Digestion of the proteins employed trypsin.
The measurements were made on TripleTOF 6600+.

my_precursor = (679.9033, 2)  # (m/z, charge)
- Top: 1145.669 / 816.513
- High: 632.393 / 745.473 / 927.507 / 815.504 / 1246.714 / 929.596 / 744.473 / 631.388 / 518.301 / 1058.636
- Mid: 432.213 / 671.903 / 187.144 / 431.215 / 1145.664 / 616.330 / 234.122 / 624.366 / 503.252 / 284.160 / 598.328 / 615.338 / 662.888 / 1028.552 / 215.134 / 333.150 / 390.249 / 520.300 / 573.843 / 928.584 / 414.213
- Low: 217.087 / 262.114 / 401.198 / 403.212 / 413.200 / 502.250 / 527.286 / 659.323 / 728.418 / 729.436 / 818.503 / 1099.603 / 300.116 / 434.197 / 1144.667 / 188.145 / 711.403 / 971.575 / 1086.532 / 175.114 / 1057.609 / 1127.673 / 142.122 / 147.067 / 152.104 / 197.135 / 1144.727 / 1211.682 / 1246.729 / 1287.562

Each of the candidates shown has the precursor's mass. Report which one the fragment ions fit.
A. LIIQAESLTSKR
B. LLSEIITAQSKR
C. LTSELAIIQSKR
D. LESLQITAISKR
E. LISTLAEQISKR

Final answer: C, LTSELAIIQSKR.

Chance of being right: 0.99
Ions assigned: 390.249 y3, 518.301 y4, 631.388 y5, 744.473 y6, 815.504 y7, 928.584 y8, 1144.667 y10, 431.215 b4, 615.338 b6, 728.418 b7, 284.160 b3-H2O, 413.200 b4-H2O, 187.144 a2, 188.145 a2 M+1